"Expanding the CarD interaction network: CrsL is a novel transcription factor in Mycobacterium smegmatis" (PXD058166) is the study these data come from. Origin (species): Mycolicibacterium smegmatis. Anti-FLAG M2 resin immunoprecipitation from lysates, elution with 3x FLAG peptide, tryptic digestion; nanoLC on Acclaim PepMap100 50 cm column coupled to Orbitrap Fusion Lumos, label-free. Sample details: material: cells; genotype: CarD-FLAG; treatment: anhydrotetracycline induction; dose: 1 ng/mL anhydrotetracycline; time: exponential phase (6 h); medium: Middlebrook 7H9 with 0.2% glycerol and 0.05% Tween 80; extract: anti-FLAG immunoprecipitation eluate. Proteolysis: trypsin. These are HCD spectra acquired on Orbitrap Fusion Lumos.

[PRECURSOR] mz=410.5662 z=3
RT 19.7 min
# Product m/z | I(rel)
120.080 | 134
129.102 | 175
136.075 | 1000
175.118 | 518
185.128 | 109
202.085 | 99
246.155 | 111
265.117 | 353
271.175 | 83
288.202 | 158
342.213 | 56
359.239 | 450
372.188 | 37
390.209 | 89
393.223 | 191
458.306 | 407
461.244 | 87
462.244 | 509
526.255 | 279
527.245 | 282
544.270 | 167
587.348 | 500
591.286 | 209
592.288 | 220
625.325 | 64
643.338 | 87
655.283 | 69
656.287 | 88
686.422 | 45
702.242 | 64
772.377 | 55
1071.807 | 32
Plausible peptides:
* KQDATVEVAIR: 99%
Error: -0.6 ppm | Backbone bonds with an ion: 7 of 10 | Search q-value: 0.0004 | Taxon: Mycolicibacterium smegmatis
Fragment ions: 120.080 -> b2-H2O²⁺, 175.118 -> y1, 185.128 -> internal AI, 271.175 -> y2-NH3, 288.202 -> y2, 342.213 -> y3-NH3, 359.239 -> y3, 372.188 -> b3, 458.306 -> y4, 526.255 -> b5-H2O, 527.245 -> b5-NH3, 544.270 -> b5, 587.348 -> y5, 625.325 -> b6-H2O, 643.338 -> b6, 686.422 -> y6, 772.377 -> b7